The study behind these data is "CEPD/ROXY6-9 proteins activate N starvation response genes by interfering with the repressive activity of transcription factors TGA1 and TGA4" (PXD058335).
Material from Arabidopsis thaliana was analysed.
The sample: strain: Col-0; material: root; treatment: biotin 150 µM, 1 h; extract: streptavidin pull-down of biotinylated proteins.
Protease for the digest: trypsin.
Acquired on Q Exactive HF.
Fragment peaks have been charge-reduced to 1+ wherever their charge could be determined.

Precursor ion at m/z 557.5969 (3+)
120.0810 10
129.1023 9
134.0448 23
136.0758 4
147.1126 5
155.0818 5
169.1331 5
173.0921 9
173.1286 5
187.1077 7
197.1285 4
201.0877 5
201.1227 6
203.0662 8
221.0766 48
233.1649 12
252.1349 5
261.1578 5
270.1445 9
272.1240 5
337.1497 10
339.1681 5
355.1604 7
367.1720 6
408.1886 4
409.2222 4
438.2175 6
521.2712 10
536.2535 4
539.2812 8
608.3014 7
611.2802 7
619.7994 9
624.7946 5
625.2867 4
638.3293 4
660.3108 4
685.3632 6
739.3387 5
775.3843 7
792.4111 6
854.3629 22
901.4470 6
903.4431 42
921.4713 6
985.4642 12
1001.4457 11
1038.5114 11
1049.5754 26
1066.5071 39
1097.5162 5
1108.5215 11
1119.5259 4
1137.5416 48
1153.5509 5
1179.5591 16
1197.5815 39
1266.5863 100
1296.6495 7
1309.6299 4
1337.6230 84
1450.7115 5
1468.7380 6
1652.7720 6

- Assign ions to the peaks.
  {"y1": 134.0448, "imm. Y": 136.0758, "internal-AE-CO": 173.0921, "internal-SL-CO": 173.1286, "internal-AE": 201.0877, "internal-SL": 201.1227, "y2-H2O": 203.0662, "y2": 221.0766, "internal-AEA": 272.1240, "b4": 367.1720, "internal-HASL": 409.2222, "b12-H2O²⁺": 624.7946, "b12-NH3²⁺": 625.2867, "b7": 638.3293, "b13-H2O²⁺": 660.3108, "b8": 775.3843, "b9": 903.4431, "a10": 1038.5114, "b10": 1066.5071, "b11-H2O": 1119.5259, "b11": 1137.5416, "b12": 1266.5863, "a13": 1309.6299, "b13": 1337.6230, "b14": 1450.7115}

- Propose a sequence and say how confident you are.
    SAAHASLHQYAEALSD (confidence 99%)

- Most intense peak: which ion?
  m/z 1266.5863 is labelled b12, which refers to the first 12 residues (SAAHASLHQYAE), charge 1+.

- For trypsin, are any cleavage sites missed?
  There are none.